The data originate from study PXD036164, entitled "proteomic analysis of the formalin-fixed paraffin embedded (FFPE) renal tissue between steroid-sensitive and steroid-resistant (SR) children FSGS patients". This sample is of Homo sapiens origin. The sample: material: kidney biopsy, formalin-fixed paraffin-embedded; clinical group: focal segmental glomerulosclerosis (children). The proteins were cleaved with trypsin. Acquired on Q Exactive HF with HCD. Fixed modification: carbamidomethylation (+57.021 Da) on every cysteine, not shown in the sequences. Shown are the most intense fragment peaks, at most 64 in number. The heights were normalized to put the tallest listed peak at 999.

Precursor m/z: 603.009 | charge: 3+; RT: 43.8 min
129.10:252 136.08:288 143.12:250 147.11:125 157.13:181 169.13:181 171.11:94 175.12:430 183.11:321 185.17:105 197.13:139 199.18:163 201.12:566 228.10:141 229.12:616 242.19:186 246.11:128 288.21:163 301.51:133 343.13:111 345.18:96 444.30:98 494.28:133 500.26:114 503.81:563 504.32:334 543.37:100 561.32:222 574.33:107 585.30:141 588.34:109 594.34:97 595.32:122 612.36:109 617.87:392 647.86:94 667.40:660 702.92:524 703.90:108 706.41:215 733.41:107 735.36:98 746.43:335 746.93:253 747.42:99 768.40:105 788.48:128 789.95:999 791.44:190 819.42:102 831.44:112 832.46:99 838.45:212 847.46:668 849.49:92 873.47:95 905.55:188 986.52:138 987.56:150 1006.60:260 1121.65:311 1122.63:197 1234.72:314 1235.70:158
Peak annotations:
- 136.08: imm(Y)
- 143.12: internal AV-CO
- 171.11: internal AV
- 175.12: y1
- 201.12: a2
- 228.10: internal SSA-H2O
- 229.12: b2
- 246.11: internal SSA
- 345.18: internal SSAV
- 444.30: y4
- 503.81: y9²⁺
- 543.37: y5
- 561.32: y10²⁺
- 617.87: y11²⁺
- 667.40: y12²⁺
- 702.92: y13²⁺
- 746.43: y14²⁺
- 789.95: y15²⁺
- 838.45: y16-H2O²⁺
- 847.46: y16²⁺
- 1006.60: y9
- 1121.65: y10
- 1234.72: y11
Potential peptides:
- LDSSAVLDTGK(me)YVGLVR 0.85
- anything else 0.15
Theoretical neutral mass: 1805.9887 Da | Matched intensity: 58% | Source protein: Leucine-rich PPR motif-containing protein, mitochondrial (LRPPRC, P42704) | Taxon: Homo sapiens | Observed mass: 1806.005 Da | Residues whose order the peaks leave open: T9-Y12, G14-V16